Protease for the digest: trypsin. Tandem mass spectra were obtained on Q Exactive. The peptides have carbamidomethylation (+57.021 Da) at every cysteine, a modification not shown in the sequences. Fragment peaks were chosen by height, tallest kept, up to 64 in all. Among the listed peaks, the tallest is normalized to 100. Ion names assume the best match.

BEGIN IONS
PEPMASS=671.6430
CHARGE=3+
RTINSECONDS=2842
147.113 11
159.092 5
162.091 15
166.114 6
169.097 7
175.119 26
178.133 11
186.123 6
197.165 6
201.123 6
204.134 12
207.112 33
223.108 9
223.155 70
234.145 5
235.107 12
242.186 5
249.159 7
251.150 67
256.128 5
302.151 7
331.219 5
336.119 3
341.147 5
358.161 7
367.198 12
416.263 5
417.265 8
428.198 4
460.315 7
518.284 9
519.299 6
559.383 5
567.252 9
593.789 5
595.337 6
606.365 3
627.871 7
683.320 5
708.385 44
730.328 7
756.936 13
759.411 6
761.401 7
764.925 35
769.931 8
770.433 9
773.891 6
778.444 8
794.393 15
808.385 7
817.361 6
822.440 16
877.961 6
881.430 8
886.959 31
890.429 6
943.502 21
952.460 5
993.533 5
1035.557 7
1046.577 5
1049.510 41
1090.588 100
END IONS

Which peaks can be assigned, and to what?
{"147.113": "y1", "204.134": "y2", "367.198": "y3", "794.393": "y7", "881.430": "y8", "952.460": "y9", "1049.510": "y10", "593.789": "y11++", "808.385": "y16++", "235.107": "b2", "186.123": "y2-H2O", "207.112": "a2"}

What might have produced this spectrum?
FSYGDASVHPASPAMQYGK - 99%

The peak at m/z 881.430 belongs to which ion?
What appears at m/z 881.430 is y8, namely the last 8 residues (SPAMQYGK), charge 1+.